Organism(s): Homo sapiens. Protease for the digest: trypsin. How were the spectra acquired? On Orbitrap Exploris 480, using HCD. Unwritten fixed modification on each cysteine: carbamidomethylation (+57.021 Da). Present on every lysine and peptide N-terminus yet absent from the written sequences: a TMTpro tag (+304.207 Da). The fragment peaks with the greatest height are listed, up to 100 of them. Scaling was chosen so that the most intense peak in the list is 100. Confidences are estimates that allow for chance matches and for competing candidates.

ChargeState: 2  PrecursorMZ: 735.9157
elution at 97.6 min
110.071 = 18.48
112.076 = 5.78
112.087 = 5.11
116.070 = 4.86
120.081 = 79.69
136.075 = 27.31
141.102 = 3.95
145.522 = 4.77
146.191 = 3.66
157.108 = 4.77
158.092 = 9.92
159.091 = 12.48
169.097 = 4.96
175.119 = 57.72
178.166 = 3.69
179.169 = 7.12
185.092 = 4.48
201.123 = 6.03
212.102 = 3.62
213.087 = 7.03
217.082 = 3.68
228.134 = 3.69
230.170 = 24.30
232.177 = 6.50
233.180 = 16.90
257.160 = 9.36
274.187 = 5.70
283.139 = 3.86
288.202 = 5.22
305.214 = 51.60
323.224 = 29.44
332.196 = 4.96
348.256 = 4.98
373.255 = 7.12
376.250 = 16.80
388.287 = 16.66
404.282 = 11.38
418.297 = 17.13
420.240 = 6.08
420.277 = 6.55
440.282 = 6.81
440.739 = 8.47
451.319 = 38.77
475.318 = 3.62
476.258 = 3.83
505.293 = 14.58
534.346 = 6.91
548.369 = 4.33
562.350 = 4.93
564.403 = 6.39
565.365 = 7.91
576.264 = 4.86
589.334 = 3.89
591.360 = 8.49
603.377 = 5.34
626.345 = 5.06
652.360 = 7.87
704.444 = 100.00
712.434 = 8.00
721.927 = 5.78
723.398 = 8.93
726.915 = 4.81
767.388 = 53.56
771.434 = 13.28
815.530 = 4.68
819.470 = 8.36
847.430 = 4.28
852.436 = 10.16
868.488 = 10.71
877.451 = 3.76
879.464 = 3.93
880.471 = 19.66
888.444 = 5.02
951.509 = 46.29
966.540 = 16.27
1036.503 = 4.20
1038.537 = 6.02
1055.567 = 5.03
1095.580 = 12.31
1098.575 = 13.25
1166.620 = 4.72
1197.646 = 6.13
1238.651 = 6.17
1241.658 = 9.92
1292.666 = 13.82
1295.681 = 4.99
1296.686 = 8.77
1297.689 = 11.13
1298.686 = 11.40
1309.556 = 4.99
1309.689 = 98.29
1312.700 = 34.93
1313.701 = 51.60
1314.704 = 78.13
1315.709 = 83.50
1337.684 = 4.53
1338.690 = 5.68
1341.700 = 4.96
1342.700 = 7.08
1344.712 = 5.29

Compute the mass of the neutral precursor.
It comes to 1469.817 Da, via (m/z − 1.00728) × 2.

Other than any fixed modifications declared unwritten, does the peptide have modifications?
Yes, it is modified: deamidation on Q2.

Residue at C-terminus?
Arginine (R)

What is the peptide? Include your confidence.
AQ[Deamidated]FDLAFVVR
Certainty: high

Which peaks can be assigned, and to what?
mz,ion
175.119,y1 +R
274.187,y2 +V
373.255,y3 +V
591.360,y5 +AF
704.444,y6 +L
819.470,y7 +D
966.540,y8 +F
1095.580,y9 +Q[Deamidated]
376.250,b1 +A
505.293,b2 +Q[Deamidated]
652.360,b3 +F
767.388,b4 +D
880.471,b5 +L
951.509,b6 +A
1098.575,b7 +F
1197.646,b8 +V
157.108,y1-H2O
158.092,y1-NH3
257.160,y2-NH3
348.256,a1
726.915,precursor-H2O++
332.196,LAF internal
112.087,Imm-R-NH3
120.081,Imm-F
305.214,whole tag